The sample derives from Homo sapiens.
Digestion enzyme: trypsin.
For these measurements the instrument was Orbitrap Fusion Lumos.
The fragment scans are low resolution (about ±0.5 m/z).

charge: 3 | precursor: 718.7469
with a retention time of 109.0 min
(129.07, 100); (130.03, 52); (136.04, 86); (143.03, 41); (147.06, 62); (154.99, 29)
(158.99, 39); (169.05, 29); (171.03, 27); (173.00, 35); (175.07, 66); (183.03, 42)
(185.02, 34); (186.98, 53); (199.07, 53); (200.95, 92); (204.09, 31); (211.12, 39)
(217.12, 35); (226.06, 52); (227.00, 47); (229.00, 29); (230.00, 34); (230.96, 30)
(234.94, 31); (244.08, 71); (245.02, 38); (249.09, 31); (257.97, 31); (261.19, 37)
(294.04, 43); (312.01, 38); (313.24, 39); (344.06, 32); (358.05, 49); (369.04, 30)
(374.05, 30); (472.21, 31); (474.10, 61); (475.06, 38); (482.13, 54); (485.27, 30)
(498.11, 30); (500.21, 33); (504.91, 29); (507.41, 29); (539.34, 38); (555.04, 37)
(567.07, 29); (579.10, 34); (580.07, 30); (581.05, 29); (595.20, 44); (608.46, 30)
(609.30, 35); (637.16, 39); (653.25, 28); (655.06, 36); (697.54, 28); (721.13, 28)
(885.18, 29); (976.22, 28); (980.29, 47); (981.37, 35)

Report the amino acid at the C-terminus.
Residue: lysine (K).

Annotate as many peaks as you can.
147.06 y1+ +K, 204.09 y2+ +G, 261.19 y3+ +G, 374.05 y4+ +L, 369.04 b3+ +RVL, 185.02 b3++, 482.13 b4+ +L, 595.20 b5+ +L, 498.11 b9++, 976.22 b19++, 507.41 y10-H2O++

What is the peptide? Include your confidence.
RVLLLGSQQAGTTLNLDLGGK (confidence 99%)

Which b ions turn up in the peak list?
b3, b4, b5, b9 and b19.

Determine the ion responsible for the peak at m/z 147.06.
It is y1+ at m/z 147.06: the last residue (K), charge 1+.

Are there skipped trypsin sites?
Total missed: 1 (after R1).

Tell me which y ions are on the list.
y1, y2, y3 and y4.